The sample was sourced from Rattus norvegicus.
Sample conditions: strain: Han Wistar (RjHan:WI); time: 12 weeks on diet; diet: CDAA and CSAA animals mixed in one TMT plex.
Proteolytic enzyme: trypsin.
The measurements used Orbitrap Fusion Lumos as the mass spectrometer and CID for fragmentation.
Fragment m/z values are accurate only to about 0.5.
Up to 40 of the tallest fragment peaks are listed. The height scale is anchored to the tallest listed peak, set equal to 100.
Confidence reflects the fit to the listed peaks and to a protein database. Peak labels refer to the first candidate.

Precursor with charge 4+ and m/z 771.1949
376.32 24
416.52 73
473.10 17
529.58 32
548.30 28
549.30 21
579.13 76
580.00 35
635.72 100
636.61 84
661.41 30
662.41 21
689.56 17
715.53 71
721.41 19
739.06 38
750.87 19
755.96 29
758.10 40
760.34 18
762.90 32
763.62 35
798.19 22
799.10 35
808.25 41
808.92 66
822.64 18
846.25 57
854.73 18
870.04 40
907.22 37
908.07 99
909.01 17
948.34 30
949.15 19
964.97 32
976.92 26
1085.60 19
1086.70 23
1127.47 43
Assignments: y(1) at 376.32 | b(3) 2+ at 416.52 | b(4) 2+ at 473.10 | b(5) 2+ at 529.58 | y(3) at 548.30 | b(6) 2+ at 579.13 | b(7) 2+ at 635.72 | y(4) at 661.41 | b(10) 2+ at 798.19 | b(11) 2+ at 854.73 | y(15) 2+ at 907.22 | b(16) 2+ at 1085.60
Peptide call: [TMT6plex]-EK[TMT6plex]DILVLPLDLADTSSHDIATK[TMT6plex]
Assignment confidence: 0.99
Elemental formula: C129[13C]12H236N29[15N]3O43
Monoisotopic mass: 3080.7578 Da
Precursor error: -2.4 ppm
Bond coverage: 11 of 21
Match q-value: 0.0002
Neutral mass: 3080.750 Da
Order not shown by the fragments: E1-D3, P8-D10, A12-S16, H17-D18, A20-T21